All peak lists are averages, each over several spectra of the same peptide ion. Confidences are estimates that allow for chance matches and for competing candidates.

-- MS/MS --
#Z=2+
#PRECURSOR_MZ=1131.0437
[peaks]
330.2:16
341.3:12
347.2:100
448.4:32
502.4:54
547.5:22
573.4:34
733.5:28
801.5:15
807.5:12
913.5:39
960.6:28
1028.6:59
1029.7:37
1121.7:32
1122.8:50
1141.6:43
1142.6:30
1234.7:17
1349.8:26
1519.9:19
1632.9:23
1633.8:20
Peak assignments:
| m/z | ion |
|---|---|
| 347.2 | b3-H2O |
| 448.4 | b4-H2O |
| 502.4 | y5 |
| 573.4 | y6 |
| 733.5 | y7 |
| 913.5 | b8 |
| 960.6 | y9 |
| 1028.6 | b9 |
| 1029.7 | b9 13C |
| 1121.7 | precursor-H2O++ |
| 1141.6 | b10 |
| 1142.6 | b10 13C |
| 1632.9 | y15 |
| 1633.8 | y15 13C |
Peptide: HVQTYNGLDIC[Carbamidomethyl]INC[Carbamidomethyl]AGIANK
Confidence: highly likely, 90%
Also possible: none in contention
Formula: C95H153N29O31S2; Bonds covered: 8 of 19; Residues the ladder does not order: H1-Y5, N6-L8, I12-N13, G16-K20

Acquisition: The sample material stems from Zea mays. Fragmentation mode: HCD. The fragment scans are low resolution (about ±0.5 m/z).